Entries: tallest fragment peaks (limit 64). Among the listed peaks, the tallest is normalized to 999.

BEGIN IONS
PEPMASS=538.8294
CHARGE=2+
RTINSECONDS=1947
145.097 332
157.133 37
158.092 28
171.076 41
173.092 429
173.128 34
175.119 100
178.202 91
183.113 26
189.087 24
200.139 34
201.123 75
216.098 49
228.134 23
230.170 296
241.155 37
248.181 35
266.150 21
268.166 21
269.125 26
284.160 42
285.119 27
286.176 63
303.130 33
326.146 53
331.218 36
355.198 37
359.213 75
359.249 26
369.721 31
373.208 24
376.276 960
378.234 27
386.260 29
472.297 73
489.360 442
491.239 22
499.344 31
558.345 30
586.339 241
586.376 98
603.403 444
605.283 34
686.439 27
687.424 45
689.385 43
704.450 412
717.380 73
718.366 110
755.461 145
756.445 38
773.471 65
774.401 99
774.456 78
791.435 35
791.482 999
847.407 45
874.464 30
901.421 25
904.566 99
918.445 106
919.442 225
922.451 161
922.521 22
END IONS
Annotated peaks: 376.276 is y_1 +K[TMT6plex]; 489.360 is y_2 +I; 603.403 is y_3 +N; 704.450 is y_4 +T; 791.482 is y_5 +S; 904.566 is y_6 +I; 173.092 is b_2 +TA; 286.176 is b_3 +I; 373.208 is b_4 +S; 359.249 is y_1-NH3; 586.376 is y_3-NH3; 686.439 is y_4-H2O; 687.424 is y_4-NH3; 773.471 is y_5-H2O; 774.456 is y_5-NH3; 268.166 is b_3-H2O; 355.198 is b_4-H2O; 145.097 is a_2; 171.076 is internal-ST-H2O; 173.128 is internal-IS-CO; 183.113 is internal-IS-H2O; 189.087 is internal-ST; 200.139 is internal-NI-CO; 201.123 is internal-IS; 216.098 is internal-TN; 228.134 is internal-NI; 285.119 is internal-STN-H2O; 303.130 is internal-STN; 230.170 is intact tag
Proposed sequence: TAISTNIK[TMT6plex] (confidence 99%)
Formula: C44[13C]4H86N11[15N]O15; Error: +0.2 ppm; Explained intensity: 70%; Cleavages seen: 6 of 7; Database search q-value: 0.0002; From protein: 5-oxoprolinase (Oplah, Q8K010); Protein's organism: Mus musculus; Precursor neutral mass: 1075.644 Da; Order not shown by the fragments: T1-A2

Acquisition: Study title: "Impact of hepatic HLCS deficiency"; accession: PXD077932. Derived from Mus musculus. Sample conditions: run type: fraction series; material: liver; genotype: Hlcs floxed; time: 24 h fasted; tmt mix: eGFP-injected control and iCre-injected Hlcs liver knockout; fraction: 18. Digestion of the proteins employed trypsin. The peptide ions were fragmented by HCD; the mass spectrometer was Orbitrap Fusion Lumos.